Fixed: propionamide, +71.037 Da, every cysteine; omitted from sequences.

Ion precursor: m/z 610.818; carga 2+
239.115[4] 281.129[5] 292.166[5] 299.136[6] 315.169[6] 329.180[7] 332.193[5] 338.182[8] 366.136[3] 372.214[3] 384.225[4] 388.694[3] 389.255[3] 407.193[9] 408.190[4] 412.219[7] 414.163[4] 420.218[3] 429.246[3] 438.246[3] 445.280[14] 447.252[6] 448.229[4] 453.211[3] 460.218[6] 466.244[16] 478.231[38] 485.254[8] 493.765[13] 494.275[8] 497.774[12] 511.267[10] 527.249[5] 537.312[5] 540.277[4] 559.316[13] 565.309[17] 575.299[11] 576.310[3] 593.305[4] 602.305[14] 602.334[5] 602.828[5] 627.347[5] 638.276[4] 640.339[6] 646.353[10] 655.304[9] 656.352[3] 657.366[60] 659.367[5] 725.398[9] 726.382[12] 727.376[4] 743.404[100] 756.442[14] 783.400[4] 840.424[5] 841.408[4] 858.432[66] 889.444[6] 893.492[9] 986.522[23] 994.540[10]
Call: AYKDPSNLQGK
Reliability: 99%
Runners-up: none
PTMs: none
Theoretical neutral mass: 1219.6197 Da
Intensity explained: 58%
Taxon: Homo sapiens
Precursor neutral mass: 1219.621 Da
Order taken from the database: Q9-K11
Ion assignments:
332.193 → y3
445.280 → y4
559.316 → y5
646.353 → y6
743.404 → y7
858.432 → y8
986.522 → y9
493.765 → y9^2+
575.299 → y10^2+
478.231 → b4
889.444 → b8
315.169 → y3-NH3
725.398 → y7-H2O
726.382 → y7-NH3
840.424 → y8-H2O
841.408 → y8-NH3
485.254 → y9-NH3^2+
460.218 → b4-H2O
602.305 → parent-NH3^2+
292.166 → int(YK)
299.136 → int(PSN)
407.193 → int(YKD)
412.219 → int(PSNL)
414.163 → int(DPSN)
540.277 → int(PSNLQ)

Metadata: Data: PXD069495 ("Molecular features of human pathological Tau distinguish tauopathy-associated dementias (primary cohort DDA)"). Source species: Homo sapiens. Sample conditions: material: cerebral cortex; clinical group: Alzheimer disease; extract: sarkosyl-insoluble fraction. Digestion enzyme: trypsin. The peptides were measured on timsTOF Pro.